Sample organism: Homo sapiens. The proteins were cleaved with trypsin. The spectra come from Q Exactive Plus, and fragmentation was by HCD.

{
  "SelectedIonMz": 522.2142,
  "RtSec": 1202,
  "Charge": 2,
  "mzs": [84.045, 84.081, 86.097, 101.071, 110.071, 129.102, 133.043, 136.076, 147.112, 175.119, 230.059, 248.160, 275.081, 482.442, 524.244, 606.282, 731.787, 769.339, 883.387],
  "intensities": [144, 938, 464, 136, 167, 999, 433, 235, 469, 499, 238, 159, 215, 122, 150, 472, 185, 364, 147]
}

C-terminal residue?
R = arginine.

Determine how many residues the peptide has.
Length: 8 residues.

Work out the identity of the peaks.
175.12 -> y1 +R | 606.28 -> y5 | 769.34 -> y6 +Y | 883.39 -> y7 +N | 275.08 -> b2 +C[Carbamidomethyl]N | 133.04 -> a1 | 84.05 -> imm(E-18) | 101.07 -> imm(Q) | 136.08 -> imm(Y)

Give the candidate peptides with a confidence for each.
1. C[Carbamidomethyl]NYSQSER (confident, 99%)

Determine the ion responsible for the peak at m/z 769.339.
Assignment for m/z 769.339: y6, i.e. the last 6 residues (YSQSER), charge 1+.

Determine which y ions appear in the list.
y1, y5, y6 and y7.

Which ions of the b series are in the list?
b2.